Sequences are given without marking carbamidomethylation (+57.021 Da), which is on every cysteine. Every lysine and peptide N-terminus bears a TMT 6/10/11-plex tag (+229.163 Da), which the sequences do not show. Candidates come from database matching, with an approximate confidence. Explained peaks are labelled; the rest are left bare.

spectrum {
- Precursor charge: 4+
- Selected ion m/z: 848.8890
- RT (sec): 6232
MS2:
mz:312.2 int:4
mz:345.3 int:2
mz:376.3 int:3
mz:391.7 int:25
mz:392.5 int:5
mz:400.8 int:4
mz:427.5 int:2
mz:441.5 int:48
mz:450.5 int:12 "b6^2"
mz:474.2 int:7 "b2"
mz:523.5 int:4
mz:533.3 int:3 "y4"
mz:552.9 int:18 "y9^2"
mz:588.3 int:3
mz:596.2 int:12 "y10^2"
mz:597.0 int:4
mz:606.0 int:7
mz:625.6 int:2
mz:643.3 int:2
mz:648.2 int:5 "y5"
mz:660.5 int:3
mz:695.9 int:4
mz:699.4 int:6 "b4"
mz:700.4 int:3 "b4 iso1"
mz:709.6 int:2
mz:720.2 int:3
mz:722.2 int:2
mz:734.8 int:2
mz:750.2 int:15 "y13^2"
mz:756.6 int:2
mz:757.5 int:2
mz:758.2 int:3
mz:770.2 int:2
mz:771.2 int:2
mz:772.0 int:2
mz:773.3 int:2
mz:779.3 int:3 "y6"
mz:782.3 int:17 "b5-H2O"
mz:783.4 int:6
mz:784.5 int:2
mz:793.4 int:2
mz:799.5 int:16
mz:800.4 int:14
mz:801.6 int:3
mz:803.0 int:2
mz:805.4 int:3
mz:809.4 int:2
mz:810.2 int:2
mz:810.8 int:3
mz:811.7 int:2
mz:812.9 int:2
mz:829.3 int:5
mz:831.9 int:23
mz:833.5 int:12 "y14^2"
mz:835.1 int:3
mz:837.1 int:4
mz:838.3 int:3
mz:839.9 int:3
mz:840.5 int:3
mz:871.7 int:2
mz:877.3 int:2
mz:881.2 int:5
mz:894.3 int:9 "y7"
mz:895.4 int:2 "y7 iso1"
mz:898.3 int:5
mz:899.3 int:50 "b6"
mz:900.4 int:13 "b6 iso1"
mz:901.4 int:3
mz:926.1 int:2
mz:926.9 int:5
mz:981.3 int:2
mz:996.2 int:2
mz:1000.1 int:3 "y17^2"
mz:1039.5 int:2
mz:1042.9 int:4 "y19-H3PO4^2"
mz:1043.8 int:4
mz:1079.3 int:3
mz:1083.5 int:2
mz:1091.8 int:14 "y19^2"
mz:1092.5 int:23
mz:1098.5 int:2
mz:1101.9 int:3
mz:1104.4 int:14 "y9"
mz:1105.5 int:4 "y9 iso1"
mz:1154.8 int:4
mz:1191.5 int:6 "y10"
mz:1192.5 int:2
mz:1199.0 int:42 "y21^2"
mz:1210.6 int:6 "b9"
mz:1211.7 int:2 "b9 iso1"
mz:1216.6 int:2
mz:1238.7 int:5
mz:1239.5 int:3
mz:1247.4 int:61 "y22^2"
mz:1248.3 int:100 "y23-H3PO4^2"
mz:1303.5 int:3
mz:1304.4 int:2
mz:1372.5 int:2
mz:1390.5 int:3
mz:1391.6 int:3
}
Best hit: DEPQTVPDVPSFGES[Phospho]PPLSPIDMDTQER
How sure: strong, 90%
Alternative assignments: DEPQTVPDVPS[Phospho]FGESPPLSPIDMDTQER - very weak, 5%
Mods: phosphorylation on S15
Formula: C140[13C]4H224N34[15N]O55PS
Precursor error: -3.0 ppm
Explained intensity: 57%
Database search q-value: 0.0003
Source protein: Transcription factor JunD (JUND, P17535)
Taxon: Homo sapiens
Measured neutral mass: 3391.527 Da
Order not shown by the fragments: D1-E2, P3-Q4, T5-V6, D8-V9, P10-S11, F12-E14, P16-L18, P20-I21, T25-R28

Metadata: This sample is of Homo sapiens origin. The sample: strain: HEK293T; material: cells; extract: phosphopeptide enrichment (Fe-NTA); fraction: 4. Digestion protease: trypsin. The fragmentation method was CID, and the measurements were made on Orbitrap Fusion Lumos. The fragment scans are low resolution (about ±0.5 m/z).